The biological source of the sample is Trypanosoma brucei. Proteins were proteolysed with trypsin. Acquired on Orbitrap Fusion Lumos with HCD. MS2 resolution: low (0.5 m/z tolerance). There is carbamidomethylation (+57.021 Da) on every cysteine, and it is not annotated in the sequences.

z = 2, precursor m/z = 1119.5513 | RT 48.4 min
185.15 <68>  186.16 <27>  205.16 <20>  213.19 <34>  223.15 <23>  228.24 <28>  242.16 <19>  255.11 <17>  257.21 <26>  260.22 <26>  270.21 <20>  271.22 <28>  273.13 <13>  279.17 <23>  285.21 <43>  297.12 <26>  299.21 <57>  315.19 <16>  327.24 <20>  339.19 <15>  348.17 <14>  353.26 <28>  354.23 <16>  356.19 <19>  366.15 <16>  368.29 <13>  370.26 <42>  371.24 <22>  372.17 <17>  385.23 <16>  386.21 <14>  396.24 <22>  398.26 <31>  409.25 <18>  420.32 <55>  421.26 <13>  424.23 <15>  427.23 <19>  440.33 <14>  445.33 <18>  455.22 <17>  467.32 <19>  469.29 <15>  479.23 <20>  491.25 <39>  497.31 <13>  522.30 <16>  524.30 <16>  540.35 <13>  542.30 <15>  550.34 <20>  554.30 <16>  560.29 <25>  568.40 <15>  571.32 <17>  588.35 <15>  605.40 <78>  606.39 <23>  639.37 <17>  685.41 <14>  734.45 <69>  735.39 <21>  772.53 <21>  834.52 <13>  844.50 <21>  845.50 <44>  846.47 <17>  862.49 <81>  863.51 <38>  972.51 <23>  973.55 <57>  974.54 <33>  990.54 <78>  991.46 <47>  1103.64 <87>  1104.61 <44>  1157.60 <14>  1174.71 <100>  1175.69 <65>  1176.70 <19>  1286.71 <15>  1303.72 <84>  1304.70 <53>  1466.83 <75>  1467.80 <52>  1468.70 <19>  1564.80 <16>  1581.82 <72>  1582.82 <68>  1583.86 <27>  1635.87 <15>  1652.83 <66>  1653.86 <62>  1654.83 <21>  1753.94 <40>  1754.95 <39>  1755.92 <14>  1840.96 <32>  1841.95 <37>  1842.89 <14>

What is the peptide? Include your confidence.
* VLGGASTADYEALQQENACLK (0.99)

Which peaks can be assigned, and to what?
260.22,y2
420.32,y3
491.25,y4
605.40,y5
734.45,y6
862.49,y7
990.54,y8
1103.64,y9
1174.71,y10
1303.72,y11
1466.83,y12
1581.82,y13
1652.83,y14
1753.94,y15
1840.96,y16
213.19,b2
270.21,b3
327.24,b4
398.26,b5
772.53,b9
844.50,y7-H2O
845.50,y7-NH3
972.51,y8-H2O
973.55,y8-NH3
1157.60,y10-NH3
1286.71,y11-NH3
1564.80,y13-NH3
467.32,b6-H2O
568.40,b7-H2O
639.37,b8-H2O
185.15,a2
421.26,y3 13C
606.39,y5 13C
735.39,y6 13C
846.47,y7-NH3 13C
863.51,y7 13C
974.54,y8-NH3 13C
991.46,y8 13C
1104.61,y9 13C
1175.69,y10 13C
1304.70,y11 13C
1467.80,y12 13C
1582.82,y13 13C
1653.86,y14 13C
1754.95,y15 13C
1841.95,y16 13C

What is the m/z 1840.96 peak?
The ion at m/z 1840.96 is y16, corresponding to the last 16 residues (STADYEALQQENACLK), charge 1+.

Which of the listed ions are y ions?
y2, y3, y4, y5, y6, y7, y8, y9, y10, y11, y12, y13, y14, y15 and y16.